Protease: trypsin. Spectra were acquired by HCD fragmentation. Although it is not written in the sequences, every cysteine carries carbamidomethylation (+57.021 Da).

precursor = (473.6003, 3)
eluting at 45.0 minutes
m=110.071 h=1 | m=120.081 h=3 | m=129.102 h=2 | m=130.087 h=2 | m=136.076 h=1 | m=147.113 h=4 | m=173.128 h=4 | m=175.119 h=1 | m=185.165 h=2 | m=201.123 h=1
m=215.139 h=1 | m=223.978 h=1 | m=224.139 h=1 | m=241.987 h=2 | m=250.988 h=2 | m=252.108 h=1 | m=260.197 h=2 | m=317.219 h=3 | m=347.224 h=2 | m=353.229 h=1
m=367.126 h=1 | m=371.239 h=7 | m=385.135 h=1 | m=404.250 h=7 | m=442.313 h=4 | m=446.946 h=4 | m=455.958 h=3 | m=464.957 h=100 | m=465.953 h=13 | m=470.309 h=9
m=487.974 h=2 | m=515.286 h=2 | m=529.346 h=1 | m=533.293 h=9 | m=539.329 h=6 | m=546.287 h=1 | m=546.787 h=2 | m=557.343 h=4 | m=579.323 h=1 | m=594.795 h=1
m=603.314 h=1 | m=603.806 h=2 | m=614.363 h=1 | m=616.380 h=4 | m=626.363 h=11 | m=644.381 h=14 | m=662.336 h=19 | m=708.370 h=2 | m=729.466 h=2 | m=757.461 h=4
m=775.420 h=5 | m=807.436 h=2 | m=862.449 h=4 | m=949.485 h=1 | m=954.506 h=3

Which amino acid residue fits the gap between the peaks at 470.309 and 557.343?
The difference is 87.034, which corresponds to serine (S), residue mass 87.032.

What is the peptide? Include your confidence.
RLTVSSLQ(deam)ESGLK (99%)

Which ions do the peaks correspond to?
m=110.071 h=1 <none> | m=120.081 h=3 <none> | m=129.102 h=2 <y1-H2O> | m=130.087 h=2 <y1-NH3> | m=136.076 h=1 <none> | m=147.113 h=4 <y1> | m=173.128 h=4 <none> | m=175.119 h=1 <none> | m=185.165 h=2 <none> | m=201.123 h=1 <none>
m=215.139 h=1 <none> | m=223.978 h=1 <none> | m=224.139 h=1 <none> | m=241.987 h=2 <none> | m=250.988 h=2 <none> | m=252.108 h=1 <none> | m=260.197 h=2 <y2> | m=317.219 h=3 <y3> | m=347.224 h=2 <none> | m=353.229 h=1 <b3-H2O>
m=367.126 h=1 <none> | m=371.239 h=7 <b3> | m=385.135 h=1 <none> | m=404.250 h=7 <y4> | m=442.313 h=4 <a4> | m=446.946 h=4 <none> | m=455.958 h=3 <none> | m=464.957 h=100 <none> | m=465.953 h=13 <none> | m=470.309 h=9 <b4>
m=487.974 h=2 <none> | m=515.286 h=2 <y5-H2O> | m=529.346 h=1 <a5> | m=533.293 h=9 <y5> | m=539.329 h=6 <b5-H2O> | m=546.287 h=1 <none> | m=546.787 h=2 <none> | m=557.343 h=4 <b5> | m=579.323 h=1 <none> | m=594.795 h=1 <none>
m=603.314 h=1 <none> | m=603.806 h=2 <none> | m=614.363 h=1 <none> | m=616.380 h=4 <none> | m=626.363 h=11 <b6-H2O> | m=644.381 h=14 <none> | m=662.336 h=19 <y6> | m=708.370 h=2 <none> | m=729.466 h=2 <a7> | m=757.461 h=4 <b7>
m=775.420 h=5 <y7> | m=807.436 h=2 <none> | m=862.449 h=4 <y8> | m=949.485 h=1 <y9> | m=954.506 h=3 <none>

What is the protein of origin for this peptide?
Filamin-A (FLNA, P21333), residues 2334 to 2346.

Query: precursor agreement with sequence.
From the calculated m/z, 473.5998, an error of +1.0 ppm follows.

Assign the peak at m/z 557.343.
m/z 557.343, ion b5, the first 5 residues (RLTVS), charge 1+.